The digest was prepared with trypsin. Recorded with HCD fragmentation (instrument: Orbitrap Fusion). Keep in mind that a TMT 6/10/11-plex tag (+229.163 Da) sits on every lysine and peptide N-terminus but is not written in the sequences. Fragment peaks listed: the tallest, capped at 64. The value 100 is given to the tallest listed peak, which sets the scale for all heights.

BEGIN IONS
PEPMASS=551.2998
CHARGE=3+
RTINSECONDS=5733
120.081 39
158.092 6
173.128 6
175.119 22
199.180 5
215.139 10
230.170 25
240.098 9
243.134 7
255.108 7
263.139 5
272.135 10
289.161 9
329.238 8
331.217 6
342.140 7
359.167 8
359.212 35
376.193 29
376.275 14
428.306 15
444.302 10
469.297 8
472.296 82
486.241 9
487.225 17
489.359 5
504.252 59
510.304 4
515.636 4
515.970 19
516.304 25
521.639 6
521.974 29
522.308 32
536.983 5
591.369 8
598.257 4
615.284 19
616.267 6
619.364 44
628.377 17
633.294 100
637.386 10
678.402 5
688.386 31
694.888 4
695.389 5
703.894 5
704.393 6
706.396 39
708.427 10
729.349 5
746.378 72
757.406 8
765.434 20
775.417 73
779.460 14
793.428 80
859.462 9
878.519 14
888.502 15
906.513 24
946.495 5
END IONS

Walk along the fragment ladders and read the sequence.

The neutral mass calculated from the precursor m/z 551.2998 and charge 3+ is 1650.878 Da.

y series, read from the C-terminus, beginning at water plus a proton (19.018):
y1 175.119: +156.101 = R
y2 289.161: +114.042 = N
y3 376.193: +87.032 = S
y4 504.252: +128.059 = Q
y5 633.294: +129.042 = E
y6 746.378: +113.084 = L/I
y7 859.462: +113.084 = L/I
y8 946.495: +87.033 = S
Last y ion to whole peptide (MH+): 705.39 = residues left unassigned

In the b series, reading runs from the N-terminus and begins at a proton (1.007):
b1 359.212: +358.205 = E with the terminal +229.16
b2 472.296: +113.084 = L/I
b3 619.364: +147.068 = F
b4 706.396: +87.032 = S
b5 793.428: +87.032 = S
b6 906.513: +113.085 = L/I

Calculated mass 1650.878 Da; matched peptide ELFSSLLEQSNR. Note that the steps do not separate L from I.

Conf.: 99%
Assigned peaks:
F immonium 120.08
y1-NH3 158.09
y1 175.12
internal-LE-CO 215.14
intact tag 230.17
internal-LE 243.13
y2-NH3 272.14
y2 289.16
a1 331.22
y3-NH3 359.17
b1 359.21
y3 376.19
a2 444.30
b2 472.30
y4-H2O 486.24
y4-NH3 487.23
y4 504.25
a3 591.37
y5-H2O 615.28
y5-NH3 616.27
b3 619.36
y5 633.29
a4 678.40
b4-H2O 688.39
b4 706.40
y6-NH3 729.35
y6 746.38
a5 765.43
b5-H2O 775.42
b5 793.43
y7 859.46
a6 878.52
b6-H2O 888.50
b6 906.51
y8 946.50